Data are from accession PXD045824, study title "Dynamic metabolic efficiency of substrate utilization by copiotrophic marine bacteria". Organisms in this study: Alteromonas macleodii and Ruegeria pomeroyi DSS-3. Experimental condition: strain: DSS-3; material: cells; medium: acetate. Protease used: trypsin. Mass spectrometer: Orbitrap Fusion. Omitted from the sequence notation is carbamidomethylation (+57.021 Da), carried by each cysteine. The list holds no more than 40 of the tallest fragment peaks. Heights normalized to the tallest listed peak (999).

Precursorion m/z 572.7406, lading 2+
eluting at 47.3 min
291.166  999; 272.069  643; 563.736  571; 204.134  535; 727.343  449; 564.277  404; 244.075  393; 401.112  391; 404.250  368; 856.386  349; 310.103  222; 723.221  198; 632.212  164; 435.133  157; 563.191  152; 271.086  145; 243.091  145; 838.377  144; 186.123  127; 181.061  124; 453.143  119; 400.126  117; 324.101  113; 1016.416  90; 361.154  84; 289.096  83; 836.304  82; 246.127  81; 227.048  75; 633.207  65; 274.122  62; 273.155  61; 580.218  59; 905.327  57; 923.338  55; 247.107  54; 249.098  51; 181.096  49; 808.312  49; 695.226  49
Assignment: QCEYCLSGK (confidence 99%)
Elemental formula: C46H73N13O17S2; Monoisotopic mass: 1143.4689 Da; Precursor error: -1.9 ppm; Bond coverage: 7 of 8; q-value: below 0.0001; Observed mass: 1143.467 Da
Fragment annotation:
291.166  999 = y3; 272.069  643 = b2-NH3; 563.736  571 = p-H2O++; 204.134  535 = y2; 727.343  449 = y6; 564.277  404 = y5; 244.075  393 = unknown; 401.112  391 = b3-NH3; 404.250  368 = y4; 856.386  349 = y7; 310.103  222 = unknown; 723.221  198 = b5-H2O; 632.212  164 = unknown; 435.133  157 = CEY-H2O internal; 563.191  152 = b4-H2O; 271.086  145 = b2-H2O; 243.091  145 = unknown; 838.377  144 = y7-H2O; 186.123  127 = y2-H2O; 181.061  124 = unknown; 453.143  119 = CEY internal; 400.126  117 = b3-H2O; 324.101  113 = YC internal; 1016.416  90 = y8; 361.154  84 = CLS internal; 289.096  83 = b2; 836.304  82 = b6-H2O; 246.127  81 = CL-CO internal; 227.048  75 = unknown; 633.207  65 = unknown; 274.122  62 = CL internal; 273.155  61 = y3-H2O; 580.218  59 = unknown; 905.327  57 = unknown; 923.338  55 = b7-H2O; 247.107  54 = unknown; 249.098  51 = unknown; 181.096  49 = unknown; 808.312  49 = unknown; 695.226  49 = unknown